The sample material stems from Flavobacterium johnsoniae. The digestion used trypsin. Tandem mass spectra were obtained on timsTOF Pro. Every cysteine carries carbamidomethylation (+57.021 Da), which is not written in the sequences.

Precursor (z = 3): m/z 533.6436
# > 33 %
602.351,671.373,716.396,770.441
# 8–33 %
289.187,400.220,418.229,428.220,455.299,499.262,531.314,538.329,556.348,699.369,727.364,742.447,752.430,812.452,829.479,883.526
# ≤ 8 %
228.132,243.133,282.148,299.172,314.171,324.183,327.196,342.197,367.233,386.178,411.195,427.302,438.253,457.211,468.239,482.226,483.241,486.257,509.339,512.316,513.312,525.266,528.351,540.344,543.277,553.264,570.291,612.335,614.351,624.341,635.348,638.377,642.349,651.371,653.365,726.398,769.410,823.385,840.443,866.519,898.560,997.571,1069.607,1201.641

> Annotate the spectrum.
243.133 internal IE | 289.187 y3 | 299.172 internal INA | 314.171 internal AIE | 400.220 y4-H2O | 418.229 y4 | 427.302 a5 | 455.299 b5 | 528.351 a6 | 531.314 y5 | 556.348 b6 | 602.351 y6 | 653.365 b7-H2O | 671.373 b7 | 699.369 y7-NH3 | 716.396 y7 | 742.447 a8 | 752.430 b8-H2O | 770.441 b8 | 812.452 y8-NH3 | 829.479 y8 | 883.526 b9 | 997.571 b10

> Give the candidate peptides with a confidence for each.
KGVGLTDVINAIEAAK
Chance of being right: 99%
Competing matches: nothing close

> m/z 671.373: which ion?
Ion: b7. m/z: 671.373. Corresponds to the first 7 residues (KGVGLTD), charge 1+.

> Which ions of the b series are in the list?
b5, b6, b7, b8, b9 and b10.